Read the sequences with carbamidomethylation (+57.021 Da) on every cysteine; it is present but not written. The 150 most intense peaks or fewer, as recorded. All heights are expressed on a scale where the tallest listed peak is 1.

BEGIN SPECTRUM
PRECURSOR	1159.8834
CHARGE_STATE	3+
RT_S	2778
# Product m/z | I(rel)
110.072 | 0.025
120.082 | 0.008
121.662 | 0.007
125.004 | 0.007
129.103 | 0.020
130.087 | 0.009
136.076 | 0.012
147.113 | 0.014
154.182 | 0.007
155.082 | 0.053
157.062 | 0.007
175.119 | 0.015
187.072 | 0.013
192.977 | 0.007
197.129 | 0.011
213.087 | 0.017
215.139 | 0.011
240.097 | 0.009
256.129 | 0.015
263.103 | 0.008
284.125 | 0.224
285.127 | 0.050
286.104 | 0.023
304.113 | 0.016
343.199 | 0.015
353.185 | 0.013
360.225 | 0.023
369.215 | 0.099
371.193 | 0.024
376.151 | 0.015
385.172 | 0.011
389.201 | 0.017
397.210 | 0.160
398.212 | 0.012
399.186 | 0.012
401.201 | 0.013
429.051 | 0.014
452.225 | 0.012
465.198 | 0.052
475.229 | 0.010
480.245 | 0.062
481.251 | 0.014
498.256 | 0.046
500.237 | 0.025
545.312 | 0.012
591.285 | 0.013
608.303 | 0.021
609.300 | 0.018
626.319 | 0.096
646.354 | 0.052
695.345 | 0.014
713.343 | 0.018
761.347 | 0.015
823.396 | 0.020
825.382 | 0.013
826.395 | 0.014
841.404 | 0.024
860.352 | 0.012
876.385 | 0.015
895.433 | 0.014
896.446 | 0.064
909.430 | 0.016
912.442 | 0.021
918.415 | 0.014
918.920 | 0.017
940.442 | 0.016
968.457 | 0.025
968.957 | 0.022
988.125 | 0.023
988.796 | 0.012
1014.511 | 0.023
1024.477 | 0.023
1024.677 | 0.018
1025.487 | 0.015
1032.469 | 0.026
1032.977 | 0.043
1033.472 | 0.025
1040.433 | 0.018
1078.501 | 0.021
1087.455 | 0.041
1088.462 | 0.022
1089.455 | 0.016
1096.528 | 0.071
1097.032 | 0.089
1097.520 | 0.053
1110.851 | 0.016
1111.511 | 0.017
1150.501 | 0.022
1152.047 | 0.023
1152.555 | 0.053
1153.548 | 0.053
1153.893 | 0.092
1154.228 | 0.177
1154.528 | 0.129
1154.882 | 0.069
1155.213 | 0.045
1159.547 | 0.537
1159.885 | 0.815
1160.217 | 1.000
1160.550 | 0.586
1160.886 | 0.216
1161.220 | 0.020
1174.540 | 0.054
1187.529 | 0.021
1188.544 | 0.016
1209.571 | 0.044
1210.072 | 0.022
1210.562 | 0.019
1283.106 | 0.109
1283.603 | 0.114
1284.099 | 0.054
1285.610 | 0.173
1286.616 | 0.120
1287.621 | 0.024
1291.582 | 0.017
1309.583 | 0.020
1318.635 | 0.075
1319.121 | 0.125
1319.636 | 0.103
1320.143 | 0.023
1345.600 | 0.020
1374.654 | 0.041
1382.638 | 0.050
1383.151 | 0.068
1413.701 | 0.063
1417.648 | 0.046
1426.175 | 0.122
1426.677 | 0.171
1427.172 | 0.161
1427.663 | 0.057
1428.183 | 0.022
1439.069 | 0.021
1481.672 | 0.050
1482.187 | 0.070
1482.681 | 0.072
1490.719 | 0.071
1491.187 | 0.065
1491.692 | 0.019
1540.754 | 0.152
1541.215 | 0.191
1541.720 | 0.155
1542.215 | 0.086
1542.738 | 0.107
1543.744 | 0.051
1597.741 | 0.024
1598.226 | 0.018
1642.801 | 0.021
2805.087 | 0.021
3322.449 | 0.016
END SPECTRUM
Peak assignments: [(147.113, "y1"), (360.225, "y3"), (545.312, "y5"), (646.354, "y6"), (896.446, "y8"), (1285.610, "y11"), (1413.701, "y12"), (1078.501, "y18^2+"), (1152.047, "y19^2+"), (1209.571, "y20^2+"), (1283.106, "y21^2+"), (1318.635, "y22^2+"), (1382.638, "y23^2+"), (1426.175, "y24^2+"), (155.082, "b2"), (284.125, "b3"), (397.210, "b4"), (498.256, "b5"), (626.319, "b6"), (713.343, "b7"), (841.404, "b8"), (912.442, "b9"), (1174.540, "b11"), (1597.741, "b14"), (918.415, "b16^2+"), (1032.469, "b18^2+"), (1096.528, "b19^2+"), (129.103, "y1-H2O"), (130.087, "y1-NH3"), (343.199, "y3-NH3"), (1417.648, "y24-NH3^2+"), (1481.672, "y25-NH3^2+"), (480.245, "b5-H2O"), (608.303, "b6-H2O"), (695.345, "b7-H2O"), (823.396, "b8-H2O"), (895.433, "b9-NH3"), (909.430, "b16-H2O^2+"), (256.129, "a3"), (369.215, "a4"), (1153.548, "precursor-H2O^3+"), (1159.547, "precursor^3+"), (187.072, "internal GE"), (197.129, "internal IT-H2O"), (215.139, "internal IT"), (263.103, "internal FD"), (401.201, "internal GEIT"), (110.072, "Imm-H"), (120.082, "Imm-F"), (136.076, "Imm-Y"), (285.127, "b3 isotope"), (398.212, "b4 isotope"), (481.251, "b5-H2O isotope"), (918.920, "b16^2+ isotope"), (1032.977, "b18^2+ isotope"), (1033.472, "b18^2+ 2nd isotope"), (1097.032, "b19^2+ isotope"), (1152.555, "y19^2+ isotope"), (1159.885, "precursor^3+ isotope"), (1160.217, "precursor^3+ 2nd isotope"), (1160.550, "precursor^3+ 3rd isotope"), (1210.072, "y20^2+ isotope"), (1283.603, "y21^2+ isotope"), (1284.099, "y21^2+ 2nd isotope"), (1286.616, "y11 isotope"), (1287.621, "y11 2nd isotope"), (1383.151, "y23^2+ isotope"), (1426.677, "y24^2+ isotope"), (1427.172, "y24^2+ 2nd isotope"), (1427.663, "y24^2+ 3rd isotope")]
Proposed peptide: PGEITQSQAFDFEFTHVEKPYESYTGQNVK picked at isotope +1
Estimated probability: 90%
Modifications: none; Chemical formula: C157H226N38O52; Theoretical neutral mass: 3475.6208 Da; From protein: Vacuolar protein sorting-associated protein 26B (VPS26B, Q4G0F5); Protein positions: 96-125; Stretches of unproven order: P1-G2, E13-F14, T15-H16, V17-E18, P20-E22, S23-Y24, G26-Q27, N28-V29

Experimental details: The analysed material came from Homo sapiens. Proteins were subjected to digestion with trypsin. Fragmentation technique: HCD.